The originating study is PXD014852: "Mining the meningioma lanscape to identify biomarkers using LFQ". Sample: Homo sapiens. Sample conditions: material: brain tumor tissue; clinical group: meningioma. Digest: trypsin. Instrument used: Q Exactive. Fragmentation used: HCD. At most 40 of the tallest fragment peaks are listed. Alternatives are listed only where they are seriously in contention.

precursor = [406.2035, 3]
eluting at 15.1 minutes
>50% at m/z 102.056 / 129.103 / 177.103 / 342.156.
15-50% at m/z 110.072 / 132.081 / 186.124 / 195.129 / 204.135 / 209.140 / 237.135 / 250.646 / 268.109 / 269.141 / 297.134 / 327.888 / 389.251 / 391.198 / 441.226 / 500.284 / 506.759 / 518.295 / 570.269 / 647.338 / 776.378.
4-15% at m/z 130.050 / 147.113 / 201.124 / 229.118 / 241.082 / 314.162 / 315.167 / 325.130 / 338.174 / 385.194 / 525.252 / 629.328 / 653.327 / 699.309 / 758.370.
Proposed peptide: [+57.0215]-FHVEEEGKGK, probability 85% or something unlisted, probability 15%
Chemical formula: C53H81N15O18 | Error: +0.2 ppm | Intensity explained: 79% | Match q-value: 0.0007 | From protein: Phosphoglycerate kinase 1 (PGK1, P00558) | Position in protein: 124-133 | Measured neutral mass: 1215.589 Da
Explained peaks:
102.056: imm E
110.072: imm H
129.103: y1-H2O
147.113: y1
177.103: a1
186.124: y2-H2O
195.129: y4(2+)
201.124: internal VE-CO
204.135: y2
209.140: internal HV-CO
229.118: internal VE
237.135: internal HV
250.646: y5-H2O(2+)
314.162: a2
315.167: y6-H2O(2+)
338.174: y9(3+)
342.156: b2
389.251: y4
441.226: b3
500.284: y5-H2O
506.759: y9(2+)
518.295: y5
570.269: b4
629.328: y6-H2O
647.338: y6
699.309: b5
758.370: y7-H2O
776.378: y7